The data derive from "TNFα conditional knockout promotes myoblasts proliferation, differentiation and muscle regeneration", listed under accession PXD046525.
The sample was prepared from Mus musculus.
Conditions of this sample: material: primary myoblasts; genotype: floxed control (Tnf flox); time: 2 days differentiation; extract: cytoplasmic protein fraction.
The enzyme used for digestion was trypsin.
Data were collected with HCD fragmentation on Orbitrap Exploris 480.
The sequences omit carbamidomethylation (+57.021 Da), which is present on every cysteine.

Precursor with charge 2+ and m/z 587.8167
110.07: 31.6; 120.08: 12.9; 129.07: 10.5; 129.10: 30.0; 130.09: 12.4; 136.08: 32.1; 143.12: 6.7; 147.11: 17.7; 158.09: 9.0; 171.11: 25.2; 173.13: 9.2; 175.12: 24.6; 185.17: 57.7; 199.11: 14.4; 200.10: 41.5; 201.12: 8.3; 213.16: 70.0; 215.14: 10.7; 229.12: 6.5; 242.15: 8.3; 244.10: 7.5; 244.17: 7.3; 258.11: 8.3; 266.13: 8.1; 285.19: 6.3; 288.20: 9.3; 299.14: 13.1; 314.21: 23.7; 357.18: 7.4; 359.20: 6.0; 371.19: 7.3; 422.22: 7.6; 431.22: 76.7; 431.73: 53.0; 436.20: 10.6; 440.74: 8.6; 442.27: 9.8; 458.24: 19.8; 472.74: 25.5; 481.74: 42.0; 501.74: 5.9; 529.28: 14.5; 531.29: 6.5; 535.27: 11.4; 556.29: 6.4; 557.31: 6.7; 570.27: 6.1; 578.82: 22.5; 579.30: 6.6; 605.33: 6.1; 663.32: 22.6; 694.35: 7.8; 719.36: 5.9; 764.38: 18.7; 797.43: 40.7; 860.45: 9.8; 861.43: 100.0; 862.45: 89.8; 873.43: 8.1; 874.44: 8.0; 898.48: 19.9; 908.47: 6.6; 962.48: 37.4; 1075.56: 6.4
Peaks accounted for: 175.12 y1 +R; 436.20 y3 +M(+15.99)N; 535.27 y4 +V; 663.32 y5 +Q; 764.38 y6 +T; 861.43 y7 +P; 431.22 y7²⁺; 962.48 y8 +T; 481.74 y8²⁺; 1075.56 y9 +L; 213.16 b2 +VL; 314.21 b3 +T; 158.09 y1-NH3; 797.43 y7-CH4SO; 422.22 y7-H2O²⁺; 898.48 y8-CH4SO; 472.74 y8-H2O²⁺; 529.28 y9-H2O²⁺; 185.17 a2; 579.30 p-NH3²⁺; 171.11 internal TP-CO; 199.11 internal TP; 215.14 internal LT
Potential peptides:
* VLTPTQVM(+15.99)NR [firm]
PTMs: oxidation on M8
Elemental formula: C49H87N15O16S
Monoisotopic mass: 1173.6176 Da
Error: +1.1 ppm
Cleavages seen: 8 of 9
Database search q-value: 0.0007
From protein: Phosphatidylethanolamine-binding protein 1 (Pebp1, P70296)
Protein positions: 40-49
Taxon: Mus musculus
Observed mass: 1173.619 Da
Order not shown by the fragments: M8-N9